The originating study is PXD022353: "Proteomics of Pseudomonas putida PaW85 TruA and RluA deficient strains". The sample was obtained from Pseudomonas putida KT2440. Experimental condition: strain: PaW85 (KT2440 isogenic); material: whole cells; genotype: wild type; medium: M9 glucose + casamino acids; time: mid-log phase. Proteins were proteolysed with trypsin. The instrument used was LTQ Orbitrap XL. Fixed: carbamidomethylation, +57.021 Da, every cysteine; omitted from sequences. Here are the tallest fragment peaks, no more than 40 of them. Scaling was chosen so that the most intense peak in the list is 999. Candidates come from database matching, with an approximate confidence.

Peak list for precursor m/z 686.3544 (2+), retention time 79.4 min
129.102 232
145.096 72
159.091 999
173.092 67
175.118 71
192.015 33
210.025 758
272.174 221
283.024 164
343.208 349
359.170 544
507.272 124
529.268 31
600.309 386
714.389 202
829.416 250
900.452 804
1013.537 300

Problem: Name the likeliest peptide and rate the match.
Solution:
- TAWIADGKADAPR (prob. 99%)

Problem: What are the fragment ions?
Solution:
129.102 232 ?
145.096 72 a2
159.091 999 imm(W)
173.092 67 b2
175.118 71 y1
192.015 33 ?
210.025 758 ?
272.174 221 y2
283.024 164 ?
343.208 349 y3
359.170 544 b3
507.272 124 y10++
529.268 31 y5
600.309 386 y11++
714.389 202 y7
829.416 250 y8
900.452 804 y9
1013.537 300 y10

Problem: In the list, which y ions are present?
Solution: y1, y2, y3, y5, y7, y8, y9, y10 and y11.